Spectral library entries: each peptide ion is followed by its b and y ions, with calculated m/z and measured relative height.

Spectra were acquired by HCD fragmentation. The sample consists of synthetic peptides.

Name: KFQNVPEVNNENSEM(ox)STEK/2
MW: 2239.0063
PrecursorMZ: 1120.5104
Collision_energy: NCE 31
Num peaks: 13
147.1128 79 y1
276.1707 79 b2
377.2031 99 y3
404.2292 171 b3
464.2351 110 y4
518.2722 108 b4
611.2705 120 y5
617.3406 875 b5
941.3881 128 y8
942.5043 170 b8
1298.5165 129 y11
1397.5850 105 y12
1623.6803 999 y14

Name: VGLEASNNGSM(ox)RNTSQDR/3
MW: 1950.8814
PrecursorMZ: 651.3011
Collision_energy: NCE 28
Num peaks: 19
157.0972 78 b2
175.1190 54 y1
270.1812 125 b3
399.2238 69 b4
418.2045 8 y3
438.7177 17 y7^2
470.2609 29 b5
505.2365 16 y4
555.7515 20 y9^2
584.2622 79 y10^2
606.2842 11 y5
641.2836 101 y11^2
698.3051 161 y12^2
741.8211 596 y13^2
777.3397 999 y14^2
841.8610 822 y15^2
889.3922 18 b17^2
898.4030 166 y16^2
926.9138 537 y17^2

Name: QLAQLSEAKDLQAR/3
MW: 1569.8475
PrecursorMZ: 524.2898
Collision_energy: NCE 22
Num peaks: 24
175.1190 11 y1
242.1499 107 b2
246.1561 15 y2
301.6665 5 y5^2
313.1870 123 b3
365.7140 33 y6^2
374.2146 49 y3
401.2325 175 y7^2
441.2456 5 b4
465.7538 91 y8^2
487.2987 26 y4
509.2698 783 y9^2
565.8118 999 y10^2
599.3273 5 b11^2
602.3256 90 y5
629.8411 353 y11^2
663.3566 16 b12^2
665.3597 954 y12^2
698.8752 26 b13^2
721.9017 103 y13^2
730.4206 19 y6
801.4577 12 y7
930.5003 7 y8
1017.5323 6 y9

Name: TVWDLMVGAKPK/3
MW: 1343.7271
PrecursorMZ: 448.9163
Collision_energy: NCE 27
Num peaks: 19
147.1128 71 y1
201.1234 639 b2
244.1656 399 y2
250.6632 61 y5^2
300.1974 103 y6^2
372.2605 95 y3
422.2597 83 y8^2
443.2976 69 y4
479.7731 85 y9^2
500.3191 999 y5
502.2296 127 b4
572.8128 759 y10^2
599.3875 711 y6
615.3137 96 b5
622.3470 50 y11^2
730.4280 409 y7
746.3542 49 b6
843.5121 366 y8
958.5390 267 y9

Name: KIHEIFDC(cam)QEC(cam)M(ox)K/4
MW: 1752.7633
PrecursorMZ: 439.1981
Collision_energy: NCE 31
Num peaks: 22
147.1128 231 y1
190.1263 17 b3^2
227.5931 36 y3^2
242.1863 39 b2
254.6475 21 b4^2
294.1482 210 y2
295.1606 21 b7^3
311.1896 130 b5^2
379.2452 186 b3
384.7238 351 b6^2
391.1903 79 b9^3
442.2372 999 b7^2
454.1789 526 y3
508.2878 196 b4
522.2526 225 b8^2
583.2214 330 y4
586.2819 38 b9^2
621.3719 292 b5
650.8032 14 b10^2
711.2800 18 y5
768.4403 130 b6
883.4672 208 b7

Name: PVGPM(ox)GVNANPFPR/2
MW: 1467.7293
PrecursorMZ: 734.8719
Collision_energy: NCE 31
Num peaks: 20
175.1190 195 y1
197.1284 316 b2
254.1499 280 b3
272.1717 359 y2
516.2929 747 y4
559.7742 47 y10^2
608.3006 861 y11^2
630.3358 286 y5
636.8113 888 y12^2
654.3279 174 b7
686.3455 181 y13^2
701.3729 308 y6
768.3709 46 b8
815.4158 999 y7
914.4843 196 y8
953.4509 126 b10
971.5057 689 y9
1118.5411 130 y10
1215.5939 131 y11
1272.6154 393 y12

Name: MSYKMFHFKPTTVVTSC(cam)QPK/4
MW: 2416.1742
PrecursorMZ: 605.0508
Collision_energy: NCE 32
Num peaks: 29
147.1128 60 y1
219.0798 58 b2
244.1656 240 y2
310.1471 24 y5^2
360.6709 77 y6^2
372.2242 31 y3
382.1431 30 b3
463.2066 23 b7^2
510.2381 29 b4
532.2548 175 y4
533.6001 19 b13^3
600.3055 21 b15^3
600.7883 38 b9^2
609.3134 27 y11^2
619.2868 425 y5
641.2786 41 b5
679.3534 25 y17^3
699.8385 47 b11^2
720.3345 999 y6
750.3623 201 b12^2
788.3470 54 b6
799.8965 289 b13^2
819.4029 344 y7
849.4307 25 b14^2
918.4713 28 y8
925.4059 67 b7
1072.4744 84 b8
1200.5692 51 b9
1217.6195 31 y11

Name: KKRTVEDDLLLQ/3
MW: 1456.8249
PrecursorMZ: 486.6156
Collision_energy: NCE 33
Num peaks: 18
129.1022 62 b2^2
147.0764 999 y1
257.1972 7 b2
260.1605 212 y2
371.7321 7 b6^2
413.2983 5 b3
429.2456 21 b7^2
486.7591 209 b8^2
514.3460 3 b4
543.3011 804 b9^2
599.8431 862 b10^2
613.4144 14 b5
656.3852 192 b11^2
742.4570 12 b6
857.4839 12 b7
972.5109 35 b8
1085.5950 73 b9
1198.6790 35 b10

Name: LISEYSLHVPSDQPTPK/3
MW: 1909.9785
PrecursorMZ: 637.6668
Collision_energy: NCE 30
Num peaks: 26
147.1128 66 y1
227.1754 287 b2
244.1656 288 y2
314.2074 26 b3
345.2133 16 y3
435.2218 44 y8^2
442.2660 81 y4
472.2478 11 b8^2
553.2855 154 y10^2
570.3246 82 y5
606.3134 13 b5
609.8275 37 y11^2
653.3435 55 y12^2
685.3515 14 y6
734.8752 123 y13^2
735.3672 108 b13^2
772.3835 24 y7
799.3965 61 y14^2
834.4174 76 b15^2
842.9125 999 y15^2
869.4363 789 y8
899.4545 158 y16^2
968.5048 161 y9
1105.5636 118 y10
1218.6477 16 y11
1305.6797 16 y12

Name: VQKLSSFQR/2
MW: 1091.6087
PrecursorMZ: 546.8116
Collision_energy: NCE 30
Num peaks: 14
175.1190 90 y1
228.1343 433 b2
303.1775 12 y2
356.2292 48 b3
433.2481 451 y7^2
450.2459 44 y3
469.3133 151 b4
497.2774 114 y8^2
537.2780 151 y4
556.3453 20 b5
624.3100 703 y5
737.3940 874 y6
865.4890 999 y7
993.5476 32 y8

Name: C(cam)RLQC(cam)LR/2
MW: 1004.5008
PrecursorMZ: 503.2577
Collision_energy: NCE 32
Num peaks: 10
175.1190 999 y1
288.2030 128 y2
317.1390 100 b2
359.6598 114 b5^2
448.2337 207 y3
558.2817 217 b4
576.2922 377 y4
689.3763 534 y5
718.3123 377 b5
831.3964 295 b6

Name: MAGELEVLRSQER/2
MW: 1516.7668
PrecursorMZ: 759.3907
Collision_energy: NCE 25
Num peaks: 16
175.1190 739 y1
203.0849 102 b2
260.1064 56 b3
389.1489 238 b4
432.2201 65 y3
444.2565 443 y7^2
502.2330 72 b5
519.2521 120 y4
565.3198 999 y9^2
631.2756 60 b6
658.3519 369 y11^2
672.3348 96 b12^2
693.8704 99 y12^2
730.3440 82 b7
999.5292 623 b9
1343.6624 513 b12